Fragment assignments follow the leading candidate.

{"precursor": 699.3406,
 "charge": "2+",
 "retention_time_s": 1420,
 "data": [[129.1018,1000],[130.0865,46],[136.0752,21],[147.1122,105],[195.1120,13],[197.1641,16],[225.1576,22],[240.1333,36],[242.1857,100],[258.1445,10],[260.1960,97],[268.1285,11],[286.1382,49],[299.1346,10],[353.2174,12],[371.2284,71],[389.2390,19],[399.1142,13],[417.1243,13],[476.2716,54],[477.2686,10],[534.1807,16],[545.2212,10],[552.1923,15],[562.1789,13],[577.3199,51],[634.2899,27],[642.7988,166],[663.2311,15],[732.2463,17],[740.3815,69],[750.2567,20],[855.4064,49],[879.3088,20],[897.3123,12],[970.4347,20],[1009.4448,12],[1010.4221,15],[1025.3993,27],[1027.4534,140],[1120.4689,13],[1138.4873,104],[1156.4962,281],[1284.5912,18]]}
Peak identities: y1-18 = 129.1018, y10 = 1156.4962, y11^2+ = 642.7988, y9 = 1027.4534, y1 = 147.1122, b10 = 1138.4873, b2 = 242.1857, y2 = 260.1960, b3 = 371.2284, y6 = 740.3815, y4 = 476.2716, y5 = 577.3199, y7 = 855.4064, y1-17 = 130.0865, internal KE-18 = 240.1333, y11-17^2+ = 634.2899, b2-17 = 225.1576, immonium Y = 136.0752, y8 = 970.4347, y3 = 389.2390, y11 = 1284.5912, y9-17 = 1010.4221, b10-18 = 1120.4689, internal EGDD = 417.1243, b3-18 = 353.2174, b9 = 1009.4448, internal KE = 258.1445
Peptide matches:
1. IKEGDDYTSELK: 0.99
PTMs: none
Calculated monoisotopic mass: 1396.6722 Da
Intensity explained: 90%
Backbone bonds with an ion: 11 of 11
Measured neutral mass: 1396.667 Da

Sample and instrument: Digestion enzyme: trypsin. Mass spectrometer Orbitrap Exploris 480, fragmentation HCD.